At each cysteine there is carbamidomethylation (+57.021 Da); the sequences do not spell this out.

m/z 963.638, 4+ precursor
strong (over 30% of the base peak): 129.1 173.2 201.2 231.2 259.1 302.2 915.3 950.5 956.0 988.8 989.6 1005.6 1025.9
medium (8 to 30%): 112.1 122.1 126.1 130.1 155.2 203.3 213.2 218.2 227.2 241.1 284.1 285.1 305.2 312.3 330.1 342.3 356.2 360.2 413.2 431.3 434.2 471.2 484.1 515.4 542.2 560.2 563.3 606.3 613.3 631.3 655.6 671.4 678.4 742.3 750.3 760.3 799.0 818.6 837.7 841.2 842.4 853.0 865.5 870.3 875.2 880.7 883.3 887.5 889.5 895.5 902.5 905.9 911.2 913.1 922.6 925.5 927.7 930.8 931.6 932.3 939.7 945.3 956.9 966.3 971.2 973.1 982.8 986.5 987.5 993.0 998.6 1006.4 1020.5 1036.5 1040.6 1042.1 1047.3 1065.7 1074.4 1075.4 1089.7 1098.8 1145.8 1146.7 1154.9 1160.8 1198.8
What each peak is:
y1-18: 129.1
a2: 173.2
b2: 201.2
y2: 218.2
b3: 302.2
y3: 305.2
b4: 431.3
y4: 434.2
b5: 560.2
y5: 563.3
b6-18: 613.3
b6: 631.3
y6: 678.4
b7: 760.3
b8: 889.5
b17(2+): 956.0
b9: 986.5
b9 13C: 987.5
y26(3+): 988.8
y9: 1005.6
y19(2+): 1089.7
Match: AETEEAEEPEEDGEEHVCVSASKHS(ph)PTEDEESAK, probability 0.90
Modifications: phosphorylation on S25
Elemental formula: C151H232N41O73PS
Matched intensity: 30%
Bonds covered: 16 of 33
Species: Homo sapiens
Measured neutral mass: 3850.523 Da
Residues the ladder does not order: A1-E2, E10-E15, H16-V17, C18-S25, P26-E28, A33-K34

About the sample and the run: Organism of origin: Homo sapiens. Experimental condition: material: formalin-fixed paraffin-embedded brain tissue; clinical group: normal brain. Note that the instrument was Orbitrap Fusion Lumos. Fragment tolerance: 0.5 m/z.